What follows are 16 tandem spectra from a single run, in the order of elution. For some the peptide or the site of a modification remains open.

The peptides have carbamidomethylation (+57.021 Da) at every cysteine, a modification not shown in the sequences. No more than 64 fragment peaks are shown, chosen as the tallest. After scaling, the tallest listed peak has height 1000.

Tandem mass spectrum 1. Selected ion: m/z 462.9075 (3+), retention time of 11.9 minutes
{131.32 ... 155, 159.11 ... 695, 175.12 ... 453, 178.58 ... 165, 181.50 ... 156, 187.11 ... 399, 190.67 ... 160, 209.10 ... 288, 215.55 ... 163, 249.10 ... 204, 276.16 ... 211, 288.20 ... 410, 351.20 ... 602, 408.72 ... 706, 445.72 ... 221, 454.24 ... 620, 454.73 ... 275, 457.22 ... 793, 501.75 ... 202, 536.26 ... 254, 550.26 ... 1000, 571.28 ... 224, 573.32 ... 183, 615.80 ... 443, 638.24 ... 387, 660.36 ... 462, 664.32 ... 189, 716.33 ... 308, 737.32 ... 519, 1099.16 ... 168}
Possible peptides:
* RVEGEDRQELR (prob. 0.95)
Precursor neutral mass: 1385.701 Da
Fragment annotation:
175.12,y1
288.20,y2
351.20,y5++
408.72,y6++
501.75,y8++
615.80,y10++
571.28,b5
550.26,b9++
457.22,p-NH3+++

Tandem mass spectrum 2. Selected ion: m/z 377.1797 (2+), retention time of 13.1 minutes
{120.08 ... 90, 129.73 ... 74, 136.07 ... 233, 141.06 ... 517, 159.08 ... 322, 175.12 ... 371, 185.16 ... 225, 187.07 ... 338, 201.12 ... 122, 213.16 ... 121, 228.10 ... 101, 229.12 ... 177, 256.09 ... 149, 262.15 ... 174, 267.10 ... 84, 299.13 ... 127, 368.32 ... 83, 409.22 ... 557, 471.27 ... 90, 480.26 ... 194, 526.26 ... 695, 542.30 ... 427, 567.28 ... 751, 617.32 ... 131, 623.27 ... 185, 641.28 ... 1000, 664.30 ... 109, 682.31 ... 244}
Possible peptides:
* ADSAFSR (prob. 0.98)
Precursor neutral mass: 752.345 Da
Fragment annotation:
175.12,y1
262.15,y2
409.22,y3
480.26,y4
567.28,y5
682.31,y6
187.07,b2
664.30,y6-H2O
256.09,b3-H2O
159.08,a2
120.08,imm. F

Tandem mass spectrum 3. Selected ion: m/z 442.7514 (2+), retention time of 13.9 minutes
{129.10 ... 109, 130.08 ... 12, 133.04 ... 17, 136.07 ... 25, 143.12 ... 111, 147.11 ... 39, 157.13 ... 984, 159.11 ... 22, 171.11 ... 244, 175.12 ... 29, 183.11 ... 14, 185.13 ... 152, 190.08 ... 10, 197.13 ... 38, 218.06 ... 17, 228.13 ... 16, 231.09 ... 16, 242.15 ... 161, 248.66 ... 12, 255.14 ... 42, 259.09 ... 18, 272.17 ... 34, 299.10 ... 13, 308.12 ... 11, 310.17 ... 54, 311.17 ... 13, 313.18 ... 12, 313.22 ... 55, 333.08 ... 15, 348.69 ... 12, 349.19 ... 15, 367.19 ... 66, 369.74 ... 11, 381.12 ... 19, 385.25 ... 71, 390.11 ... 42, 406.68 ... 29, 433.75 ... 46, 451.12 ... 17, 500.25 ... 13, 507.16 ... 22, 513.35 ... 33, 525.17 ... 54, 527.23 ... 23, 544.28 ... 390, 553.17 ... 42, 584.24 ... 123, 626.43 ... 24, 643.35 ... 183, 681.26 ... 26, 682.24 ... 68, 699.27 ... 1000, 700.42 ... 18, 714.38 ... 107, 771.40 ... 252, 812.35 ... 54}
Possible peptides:
* LGAVTGNPR (prob. 0.90)
Precursor neutral mass: 883.488 Da
Fragment annotation:
175.12,y1
272.17,y2
544.28,y5
643.35,y6
714.38,y7
771.40,y8
171.11,b2
242.15,b3
255.14,y2-NH3
348.69,y7-H2O++
143.12,a2
228.13,int GAV

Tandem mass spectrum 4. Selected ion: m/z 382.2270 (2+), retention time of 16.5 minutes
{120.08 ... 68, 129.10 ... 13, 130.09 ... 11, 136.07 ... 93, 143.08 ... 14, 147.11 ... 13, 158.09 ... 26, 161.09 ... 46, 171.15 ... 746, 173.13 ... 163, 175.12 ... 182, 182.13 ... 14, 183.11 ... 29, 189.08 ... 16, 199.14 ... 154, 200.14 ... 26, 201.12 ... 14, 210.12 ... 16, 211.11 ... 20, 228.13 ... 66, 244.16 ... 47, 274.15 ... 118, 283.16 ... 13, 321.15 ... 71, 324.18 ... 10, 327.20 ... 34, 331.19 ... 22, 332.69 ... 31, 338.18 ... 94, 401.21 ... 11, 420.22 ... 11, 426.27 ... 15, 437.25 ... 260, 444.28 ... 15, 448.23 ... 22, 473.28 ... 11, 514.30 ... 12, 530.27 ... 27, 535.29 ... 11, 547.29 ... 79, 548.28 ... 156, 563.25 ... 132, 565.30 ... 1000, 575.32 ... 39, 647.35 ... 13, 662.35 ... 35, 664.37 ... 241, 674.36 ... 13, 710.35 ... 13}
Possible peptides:
* LGGVVYR (prob. 0.45)
* IGGVVYR (prob. 0.45)
The sequence fits with Ile and with Leu.
Precursor neutral mass: 762.439 Da
Fragment annotation for the first candidate:
175.12,y1
338.18,y2
437.25,y3
228.13,b3
327.20,b4
426.27,b5
158.09,y1-NH3
321.15,y2-NH3
420.22,y3-NH3
210.12,b3-H2O
200.14,a3
136.07,imm. Y

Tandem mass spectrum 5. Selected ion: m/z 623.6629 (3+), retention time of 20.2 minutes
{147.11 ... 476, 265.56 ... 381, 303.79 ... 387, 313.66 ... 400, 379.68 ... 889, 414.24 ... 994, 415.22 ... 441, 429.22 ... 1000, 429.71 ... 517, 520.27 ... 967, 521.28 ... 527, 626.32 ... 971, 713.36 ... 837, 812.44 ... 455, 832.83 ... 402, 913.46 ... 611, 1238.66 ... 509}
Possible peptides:
* AQHGAHVGVVTVSPDAPAR (prob. 0.90)
Precursor neutral mass: 1867.967 Da
Fragment annotation:
414.24,y4
626.32,y6
313.66,y6++
713.36,y7
913.46,y9
379.68,b8++
429.22,b9++
520.27,b11-H2O++

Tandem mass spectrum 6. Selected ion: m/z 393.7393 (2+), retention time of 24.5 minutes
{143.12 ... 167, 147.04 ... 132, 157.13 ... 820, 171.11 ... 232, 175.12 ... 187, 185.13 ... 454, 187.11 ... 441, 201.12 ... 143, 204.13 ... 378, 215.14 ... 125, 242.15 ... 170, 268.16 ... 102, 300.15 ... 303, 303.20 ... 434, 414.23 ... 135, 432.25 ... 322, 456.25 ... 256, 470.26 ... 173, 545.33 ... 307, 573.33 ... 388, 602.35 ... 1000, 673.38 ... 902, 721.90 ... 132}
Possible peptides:
* LAGLLDGK (prob. 0.85)
Precursor neutral mass: 785.464 Da
Fragment annotation:
204.13,y2
432.25,y4
545.33,y5
602.35,y6
673.38,y7
185.13,b2
242.15,b3
187.11,y2-NH3
414.23,y4-H2O
157.13,a2
143.12,int GL-CO
171.11,int GL

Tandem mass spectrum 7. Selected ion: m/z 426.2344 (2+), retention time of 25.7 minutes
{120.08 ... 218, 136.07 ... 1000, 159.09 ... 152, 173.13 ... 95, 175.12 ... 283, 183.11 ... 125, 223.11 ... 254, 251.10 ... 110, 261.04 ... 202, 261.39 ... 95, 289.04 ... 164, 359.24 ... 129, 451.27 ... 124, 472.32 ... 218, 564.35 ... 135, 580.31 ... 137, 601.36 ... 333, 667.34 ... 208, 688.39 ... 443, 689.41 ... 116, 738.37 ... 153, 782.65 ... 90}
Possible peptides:
* YSELALR (prob. 0.90)
Precursor neutral mass: 850.454 Da
Fragment annotation:
175.12,y1
359.24,y3
472.32,y4
601.36,y5
688.39,y6
251.10,b2
223.11,a2
136.07,imm. Y

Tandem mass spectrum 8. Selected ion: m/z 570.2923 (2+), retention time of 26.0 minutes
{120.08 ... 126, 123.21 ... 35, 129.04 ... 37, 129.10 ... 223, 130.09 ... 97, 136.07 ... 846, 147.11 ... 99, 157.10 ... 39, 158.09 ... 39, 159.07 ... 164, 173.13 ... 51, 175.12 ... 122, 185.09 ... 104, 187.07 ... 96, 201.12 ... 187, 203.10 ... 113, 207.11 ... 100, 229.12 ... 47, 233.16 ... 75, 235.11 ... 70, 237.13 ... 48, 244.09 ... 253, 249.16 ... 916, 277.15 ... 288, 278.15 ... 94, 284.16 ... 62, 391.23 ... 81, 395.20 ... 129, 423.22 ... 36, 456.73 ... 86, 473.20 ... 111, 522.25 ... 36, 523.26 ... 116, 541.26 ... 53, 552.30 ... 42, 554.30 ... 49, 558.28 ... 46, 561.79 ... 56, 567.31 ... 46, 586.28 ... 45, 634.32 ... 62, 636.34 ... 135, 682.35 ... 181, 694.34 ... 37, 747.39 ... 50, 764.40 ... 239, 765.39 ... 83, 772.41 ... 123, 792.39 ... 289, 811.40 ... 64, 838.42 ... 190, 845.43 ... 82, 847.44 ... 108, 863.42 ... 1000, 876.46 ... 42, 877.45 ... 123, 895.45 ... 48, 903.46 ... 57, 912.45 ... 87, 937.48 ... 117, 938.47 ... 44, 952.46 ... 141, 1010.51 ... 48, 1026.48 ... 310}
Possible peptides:
* IYAGTNEIMK (prob. 0.99)
Precursor neutral mass: 1138.570 Da
Fragment annotation:
147.11,y1
278.15,y2
391.23,y3
634.32,y5
792.39,y7
863.42,y8
1026.48,y9
277.15,b2
129.10,y1-H2O
130.09,y1-NH3
249.16,a2
159.07,int GT
207.11,int YA-CO
235.11,int YA
136.07,imm. Y
Looks chimeric with: DAGMQLQGYR [z=2] - y1 175.12, b2 187.07, b3 244.09, y3 395.20, y4 523.26, y5 636.34, y6 764.40, y8 952.46

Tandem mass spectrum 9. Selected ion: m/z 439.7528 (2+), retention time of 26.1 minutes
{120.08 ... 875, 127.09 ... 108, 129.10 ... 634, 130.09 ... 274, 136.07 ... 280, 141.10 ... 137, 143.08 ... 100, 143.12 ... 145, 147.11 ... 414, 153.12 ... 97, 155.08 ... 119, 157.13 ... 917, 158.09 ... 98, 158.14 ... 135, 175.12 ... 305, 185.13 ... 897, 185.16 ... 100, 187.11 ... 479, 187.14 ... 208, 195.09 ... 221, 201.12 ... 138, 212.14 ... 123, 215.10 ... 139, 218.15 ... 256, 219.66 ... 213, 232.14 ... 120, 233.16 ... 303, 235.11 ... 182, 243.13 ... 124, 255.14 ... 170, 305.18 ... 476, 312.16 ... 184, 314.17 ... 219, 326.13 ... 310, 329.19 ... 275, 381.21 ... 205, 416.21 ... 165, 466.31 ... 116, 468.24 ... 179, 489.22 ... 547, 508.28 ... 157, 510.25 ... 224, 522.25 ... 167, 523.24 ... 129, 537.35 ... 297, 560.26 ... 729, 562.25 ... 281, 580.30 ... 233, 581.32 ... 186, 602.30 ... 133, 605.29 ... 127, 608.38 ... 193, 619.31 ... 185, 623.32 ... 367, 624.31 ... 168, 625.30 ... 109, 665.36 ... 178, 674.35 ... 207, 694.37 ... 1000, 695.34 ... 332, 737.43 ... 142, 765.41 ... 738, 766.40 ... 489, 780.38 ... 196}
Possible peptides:
* LAALEYAK (prob. 0.90)
Precursor neutral mass: 877.491 Da
Fragment annotation:
147.11,y1
218.15,y2
381.21,y3
510.25,y4
694.37,y6
765.41,y7
185.13,b2
129.10,y1-H2O
130.09,y1-NH3
201.12,y2-NH3
157.13,a2
314.17,int ALE
136.07,imm. Y
158.14,a2 isotope

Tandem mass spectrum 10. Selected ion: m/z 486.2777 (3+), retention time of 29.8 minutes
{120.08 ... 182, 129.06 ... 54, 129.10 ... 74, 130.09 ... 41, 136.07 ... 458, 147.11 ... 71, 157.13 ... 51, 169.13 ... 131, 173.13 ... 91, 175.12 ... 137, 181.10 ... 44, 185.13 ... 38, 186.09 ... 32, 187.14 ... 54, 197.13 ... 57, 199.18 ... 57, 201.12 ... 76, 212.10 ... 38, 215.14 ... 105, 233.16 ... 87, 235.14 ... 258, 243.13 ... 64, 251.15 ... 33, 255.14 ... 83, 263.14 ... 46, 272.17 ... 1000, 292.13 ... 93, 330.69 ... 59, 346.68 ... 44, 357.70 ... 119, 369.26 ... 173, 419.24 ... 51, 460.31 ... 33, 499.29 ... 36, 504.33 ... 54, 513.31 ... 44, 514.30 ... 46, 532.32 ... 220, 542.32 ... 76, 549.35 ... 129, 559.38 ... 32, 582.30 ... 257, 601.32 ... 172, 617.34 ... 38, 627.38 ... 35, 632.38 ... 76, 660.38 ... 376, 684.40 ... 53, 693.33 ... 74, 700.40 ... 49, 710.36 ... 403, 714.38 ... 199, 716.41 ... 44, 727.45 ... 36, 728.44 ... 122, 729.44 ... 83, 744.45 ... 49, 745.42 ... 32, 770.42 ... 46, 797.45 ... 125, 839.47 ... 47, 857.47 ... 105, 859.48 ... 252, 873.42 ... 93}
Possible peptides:
* RVIYQPVTIDPR (prob. 0.90)
Precursor neutral mass: 1455.811 Da
Fragment annotation:
175.12,y1
272.17,y2
601.32,y5
700.40,y6
797.45,y7
369.26,b3
532.32,b4
660.38,b5
330.69,b5++
255.14,y2-NH3
120.08,b2-NH3++
514.30,b4-H2O
839.47,b7-NH3
504.33,a4
632.38,a5
169.13,int PV-CO
173.13,int VT-CO
187.14,int TI-CO
197.13,int PV
201.12,int VT
215.14,int TI
292.13,int YQ
136.07,imm. Y

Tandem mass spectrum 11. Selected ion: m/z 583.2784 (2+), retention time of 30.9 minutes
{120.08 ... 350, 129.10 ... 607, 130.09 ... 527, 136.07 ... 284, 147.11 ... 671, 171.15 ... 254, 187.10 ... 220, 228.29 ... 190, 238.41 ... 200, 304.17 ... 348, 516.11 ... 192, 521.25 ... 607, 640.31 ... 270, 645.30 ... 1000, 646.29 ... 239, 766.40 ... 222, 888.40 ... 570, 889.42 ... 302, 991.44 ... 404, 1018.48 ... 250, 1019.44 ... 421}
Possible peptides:
* FRPEDWGMK (prob. 0.90)
Precursor neutral mass: 1164.542 Da
Fragment annotation:
147.11,y1
521.25,y4
1018.48,y8
304.17,b2
645.30,b5
888.40,b7
1019.44,b8
129.10,y1-H2O
130.09,y1-NH3
991.44,a8
120.08,imm. F

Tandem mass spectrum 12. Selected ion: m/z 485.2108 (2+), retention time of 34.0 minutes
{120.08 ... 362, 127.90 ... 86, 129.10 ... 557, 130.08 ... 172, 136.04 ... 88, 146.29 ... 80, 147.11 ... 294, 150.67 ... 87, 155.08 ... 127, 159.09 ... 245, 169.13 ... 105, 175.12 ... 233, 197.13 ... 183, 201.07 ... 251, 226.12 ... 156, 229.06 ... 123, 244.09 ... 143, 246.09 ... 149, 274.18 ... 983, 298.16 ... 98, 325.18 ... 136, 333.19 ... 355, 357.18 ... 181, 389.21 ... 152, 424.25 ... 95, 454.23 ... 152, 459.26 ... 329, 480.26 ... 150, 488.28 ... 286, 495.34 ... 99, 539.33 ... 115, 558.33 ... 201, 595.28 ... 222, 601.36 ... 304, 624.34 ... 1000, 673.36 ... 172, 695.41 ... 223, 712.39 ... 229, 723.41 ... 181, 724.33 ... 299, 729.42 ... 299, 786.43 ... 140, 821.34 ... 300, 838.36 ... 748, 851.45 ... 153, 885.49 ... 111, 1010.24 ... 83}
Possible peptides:
* MNEDFWK (prob. 0.98)
Precursor neutral mass: 968.407 Da
Fragment annotation:
147.11,y1
333.19,y2
480.26,y3
595.28,y4
724.33,y5
838.36,y6
246.09,b2
129.10,y1-H2O
130.08,y1-NH3
821.34,y6-NH3
229.06,b2-NH3
120.08,imm. F
159.09,imm. W

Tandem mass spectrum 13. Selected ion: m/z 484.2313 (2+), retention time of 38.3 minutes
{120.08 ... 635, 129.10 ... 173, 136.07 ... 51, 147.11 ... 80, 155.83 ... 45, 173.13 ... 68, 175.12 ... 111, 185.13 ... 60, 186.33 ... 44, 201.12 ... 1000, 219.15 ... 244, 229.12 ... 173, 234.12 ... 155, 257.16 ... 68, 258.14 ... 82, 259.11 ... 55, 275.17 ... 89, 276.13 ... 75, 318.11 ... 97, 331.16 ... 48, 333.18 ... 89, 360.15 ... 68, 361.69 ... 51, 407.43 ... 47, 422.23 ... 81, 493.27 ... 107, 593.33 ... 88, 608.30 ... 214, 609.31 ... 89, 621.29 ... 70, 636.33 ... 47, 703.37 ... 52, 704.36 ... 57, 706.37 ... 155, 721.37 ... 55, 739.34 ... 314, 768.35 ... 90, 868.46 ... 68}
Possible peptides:
* DLMDAFQK (prob. 0.95)
Precursor neutral mass: 966.448 Da
Fragment annotation:
147.11,y1
275.17,y2
422.23,y3
493.27,y4
608.30,y5
739.34,y6
229.12,b2
360.15,b3
129.10,y1-H2O
258.14,y2-NH3
201.12,a2
276.13,int FQ
318.11,int MDA
120.08,imm. F

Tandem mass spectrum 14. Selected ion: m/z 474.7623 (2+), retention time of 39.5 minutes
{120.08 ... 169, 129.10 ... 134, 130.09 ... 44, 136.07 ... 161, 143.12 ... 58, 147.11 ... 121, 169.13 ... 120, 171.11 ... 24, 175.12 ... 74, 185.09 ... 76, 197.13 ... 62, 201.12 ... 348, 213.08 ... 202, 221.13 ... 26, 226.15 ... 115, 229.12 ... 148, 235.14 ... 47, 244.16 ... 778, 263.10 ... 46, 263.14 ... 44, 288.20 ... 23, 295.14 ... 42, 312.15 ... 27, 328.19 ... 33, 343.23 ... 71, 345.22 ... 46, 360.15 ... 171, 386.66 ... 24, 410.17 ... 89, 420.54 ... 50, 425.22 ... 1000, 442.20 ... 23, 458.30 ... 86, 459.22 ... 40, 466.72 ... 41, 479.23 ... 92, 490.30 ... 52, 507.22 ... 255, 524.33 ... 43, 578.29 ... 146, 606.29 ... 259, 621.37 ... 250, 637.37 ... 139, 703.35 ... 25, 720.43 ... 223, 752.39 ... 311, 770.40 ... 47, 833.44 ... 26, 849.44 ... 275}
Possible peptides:
* VPDFFVPK (prob. 0.99)
Precursor neutral mass: 947.510 Da
Fragment annotation:
147.11,y1
244.16,y2
343.23,y3
490.30,y4
637.37,y5
752.39,y6
849.44,y7
425.22,y7++
197.13,b2
312.15,b3
459.22,b4
606.29,b5
129.10,y1-H2O
130.09,y1-NH3
226.15,y2-H2O
169.13,a2
578.29,a5
185.09,int PD-CO
213.08,int PD
263.10,int DF
295.14,int FF
360.15,int PDF
410.17,int DFF
507.22,int PDFF
120.08,imm. F

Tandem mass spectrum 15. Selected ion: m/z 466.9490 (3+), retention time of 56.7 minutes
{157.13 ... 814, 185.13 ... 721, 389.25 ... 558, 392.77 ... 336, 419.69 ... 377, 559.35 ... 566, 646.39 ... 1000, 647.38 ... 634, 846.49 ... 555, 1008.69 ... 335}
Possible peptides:
* ALSPLASLSGLLTR (prob. 0.90)
Precursor neutral mass: 1397.825 Da
Fragment annotation:
389.25,y3
559.35,y5
646.39,y6
846.49,y8
185.13,b2
157.13,a2

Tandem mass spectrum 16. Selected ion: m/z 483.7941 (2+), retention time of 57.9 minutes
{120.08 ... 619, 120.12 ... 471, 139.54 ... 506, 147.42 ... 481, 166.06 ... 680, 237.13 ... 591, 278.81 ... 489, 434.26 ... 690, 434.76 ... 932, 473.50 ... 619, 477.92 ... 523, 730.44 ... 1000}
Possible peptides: no confident match
Precursor neutral mass: 965.574 Da

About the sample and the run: The digesting enzyme was trypsin. Acquired on Orbitrap Exploris 480 with HCD.